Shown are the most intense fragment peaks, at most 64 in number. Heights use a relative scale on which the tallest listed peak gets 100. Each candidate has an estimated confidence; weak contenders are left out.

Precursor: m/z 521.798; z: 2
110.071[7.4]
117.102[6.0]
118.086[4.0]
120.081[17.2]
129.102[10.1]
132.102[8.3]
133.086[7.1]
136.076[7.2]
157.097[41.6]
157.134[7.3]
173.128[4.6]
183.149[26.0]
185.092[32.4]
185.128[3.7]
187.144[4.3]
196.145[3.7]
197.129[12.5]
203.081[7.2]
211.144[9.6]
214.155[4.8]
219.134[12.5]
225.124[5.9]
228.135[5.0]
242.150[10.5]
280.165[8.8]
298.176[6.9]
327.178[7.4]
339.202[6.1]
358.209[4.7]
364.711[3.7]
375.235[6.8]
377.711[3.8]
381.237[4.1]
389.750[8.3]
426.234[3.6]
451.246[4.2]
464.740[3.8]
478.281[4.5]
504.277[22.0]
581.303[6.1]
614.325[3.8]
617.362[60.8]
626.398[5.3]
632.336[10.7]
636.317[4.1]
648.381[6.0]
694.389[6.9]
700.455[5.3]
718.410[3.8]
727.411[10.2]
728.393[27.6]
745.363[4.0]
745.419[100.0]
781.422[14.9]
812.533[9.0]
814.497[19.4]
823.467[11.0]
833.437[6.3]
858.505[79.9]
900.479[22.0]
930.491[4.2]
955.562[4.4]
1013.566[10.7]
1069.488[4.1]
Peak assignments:
| m/z | ion |
|---|---|
| 132.10 | y1 +L |
| 219.13 | y2 +S |
| 375.24 | y3 +R |
| 504.28 | y4 +E |
| 617.36 | y5 +I |
| 745.42 | y6 +Q |
| 858.51 | y7 +L |
| 955.56 | y8 +P |
| 478.28 | y8++ |
| 185.09 | b2 +SP |
| 298.18 | b3 +L |
| 426.23 | b4 +Q |
| 358.21 | y3-NH3 |
| 727.41 | y6-H2O |
| 728.39 | y6-NH3 |
| 280.17 | b3-H2O |
| 157.10 | a2 |
| 183.15 | PL-CO internal |
| 211.14 | PL internal |
| 214.16 | LQ-CO internal |
| 242.15 | LQ internal |
| 339.20 | PLQ internal |
Proposed peptide: SPLQIERSL (prob. 99%)
Theoretical neutral mass: 1041.5819 Da | Share of listed intensity explained: 62% | Observed mass: 1041.581 Da

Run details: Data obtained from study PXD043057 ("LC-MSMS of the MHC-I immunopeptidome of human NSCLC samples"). Origin (species): Homo sapiens. The sample: material: lung tumor tissue; clinical group: non-small cell lung carcinoma; extract: MHC class I immunoprecipitation (W6/32), eluted peptides. Was there a digestion step? No, the peptides were measured without protease treatment. The instrument in this experiment was orbitrap.